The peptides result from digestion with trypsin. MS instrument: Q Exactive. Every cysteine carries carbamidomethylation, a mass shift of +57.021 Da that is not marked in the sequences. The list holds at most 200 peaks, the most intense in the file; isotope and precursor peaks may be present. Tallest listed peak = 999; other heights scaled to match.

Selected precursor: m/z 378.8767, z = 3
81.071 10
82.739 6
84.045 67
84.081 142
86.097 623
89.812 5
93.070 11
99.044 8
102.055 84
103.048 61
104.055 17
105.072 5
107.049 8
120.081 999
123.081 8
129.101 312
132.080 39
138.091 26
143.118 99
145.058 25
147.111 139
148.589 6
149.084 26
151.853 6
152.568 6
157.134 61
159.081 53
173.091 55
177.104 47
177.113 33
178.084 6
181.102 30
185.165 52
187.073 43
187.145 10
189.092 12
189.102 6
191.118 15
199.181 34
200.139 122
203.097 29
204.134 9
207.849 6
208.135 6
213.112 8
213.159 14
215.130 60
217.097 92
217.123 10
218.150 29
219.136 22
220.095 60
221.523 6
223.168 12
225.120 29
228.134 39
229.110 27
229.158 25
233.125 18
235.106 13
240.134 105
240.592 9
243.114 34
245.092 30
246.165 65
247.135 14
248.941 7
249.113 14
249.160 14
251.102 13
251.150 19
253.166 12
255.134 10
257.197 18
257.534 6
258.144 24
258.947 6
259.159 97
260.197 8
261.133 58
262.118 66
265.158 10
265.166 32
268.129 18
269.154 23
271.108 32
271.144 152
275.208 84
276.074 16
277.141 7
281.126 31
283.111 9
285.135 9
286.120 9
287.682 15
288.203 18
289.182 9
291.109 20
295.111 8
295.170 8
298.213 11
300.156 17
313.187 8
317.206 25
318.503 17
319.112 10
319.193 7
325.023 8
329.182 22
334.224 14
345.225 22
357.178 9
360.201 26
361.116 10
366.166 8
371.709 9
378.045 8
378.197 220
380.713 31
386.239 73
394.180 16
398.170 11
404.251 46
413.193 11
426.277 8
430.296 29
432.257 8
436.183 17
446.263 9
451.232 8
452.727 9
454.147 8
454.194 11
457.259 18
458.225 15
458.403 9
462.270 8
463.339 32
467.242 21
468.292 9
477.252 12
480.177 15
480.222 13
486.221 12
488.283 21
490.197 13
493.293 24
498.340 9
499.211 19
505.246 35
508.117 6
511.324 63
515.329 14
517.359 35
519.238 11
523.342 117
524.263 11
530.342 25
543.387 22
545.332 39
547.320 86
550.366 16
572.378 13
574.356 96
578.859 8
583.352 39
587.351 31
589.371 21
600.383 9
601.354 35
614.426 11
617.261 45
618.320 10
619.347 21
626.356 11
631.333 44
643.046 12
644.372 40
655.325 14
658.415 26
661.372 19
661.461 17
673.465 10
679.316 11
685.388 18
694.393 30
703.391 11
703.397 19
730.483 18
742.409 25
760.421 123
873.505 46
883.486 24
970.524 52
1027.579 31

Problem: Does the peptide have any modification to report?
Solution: No modifications to list.

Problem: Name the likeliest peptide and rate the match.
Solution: {"FNLGEGIEKK": 0.99}

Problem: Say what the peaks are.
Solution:
120.081  imm(F)
86.097  imm(L/I)
129.101  y1-H2O
84.081  imm(K-NH3)
147.111  y1
760.421  y7
574.356  y5
102.055  imm(E)
275.208  y2
386.239  y3-H2O
84.045  imm(E-H2O)
262.118  b2
970.524  y9-NH3
873.505  y8
404.251  y3
380.713  y7^2
245.092  b2-NH3
742.409  y7-H2O
703.397  y6
257.197  y2-H2O
685.388  y6-H2O
300.156  int LGE
287.682  y5^2
357.178  int LGEG
371.709  y7-H2O^2